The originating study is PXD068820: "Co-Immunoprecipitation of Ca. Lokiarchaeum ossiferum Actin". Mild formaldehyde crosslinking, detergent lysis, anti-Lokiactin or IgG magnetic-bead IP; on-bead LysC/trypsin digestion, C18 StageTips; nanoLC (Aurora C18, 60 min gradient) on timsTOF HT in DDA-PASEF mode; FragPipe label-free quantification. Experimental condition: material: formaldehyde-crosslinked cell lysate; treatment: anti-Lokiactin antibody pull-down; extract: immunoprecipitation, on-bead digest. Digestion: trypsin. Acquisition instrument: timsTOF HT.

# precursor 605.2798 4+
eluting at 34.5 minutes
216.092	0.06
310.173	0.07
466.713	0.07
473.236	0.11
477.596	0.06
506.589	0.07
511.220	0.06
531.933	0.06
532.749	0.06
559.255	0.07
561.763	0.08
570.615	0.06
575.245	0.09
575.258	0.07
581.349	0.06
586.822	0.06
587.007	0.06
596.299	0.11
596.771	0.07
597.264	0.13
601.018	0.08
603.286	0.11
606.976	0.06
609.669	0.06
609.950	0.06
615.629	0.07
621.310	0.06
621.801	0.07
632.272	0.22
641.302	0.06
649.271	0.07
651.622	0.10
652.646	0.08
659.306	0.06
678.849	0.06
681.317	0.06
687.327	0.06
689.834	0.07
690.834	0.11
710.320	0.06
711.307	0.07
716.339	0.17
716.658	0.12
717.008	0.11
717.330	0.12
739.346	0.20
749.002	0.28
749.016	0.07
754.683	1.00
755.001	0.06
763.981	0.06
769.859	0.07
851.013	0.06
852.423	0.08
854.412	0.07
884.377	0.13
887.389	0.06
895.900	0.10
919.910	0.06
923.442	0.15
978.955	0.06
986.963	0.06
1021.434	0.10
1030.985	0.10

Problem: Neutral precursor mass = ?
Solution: Computed: 2417.090 Da. Method: (m/z − 1.00728) × 4.

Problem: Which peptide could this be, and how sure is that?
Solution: GVDSSQHDTIHQNFLHEYYK
Confidence: secure

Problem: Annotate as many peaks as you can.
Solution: y2 +YK (310.17) | y3 +Y (473.24) | y5 +HE (739.35) | y6 +L (852.42) | y9 2+ +QNF (621.31) | y10 2+ +H (689.83) | y13 2+ +DTI (854.41) | y14 3+ +H (615.63) | y15 2+ +Q (986.96) | y16 3+ +S (687.33) | y17 3+ +S (716.34) | y18 3+ +D (754.68) | b7 (711.31) | b13 2+ (710.32) | y10-NH3 2+ (681.32) | parent-NH3 4+ (601.02)

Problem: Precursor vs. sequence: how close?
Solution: Referenced to the computed m/z of 605.2832, the error is -5.6 ppm.

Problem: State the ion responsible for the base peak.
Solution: m/z 754.683 is assigned as y18 3+, that is, the last 18 residues (DSSQHDTIHQNFLHEYYK), charge 3+.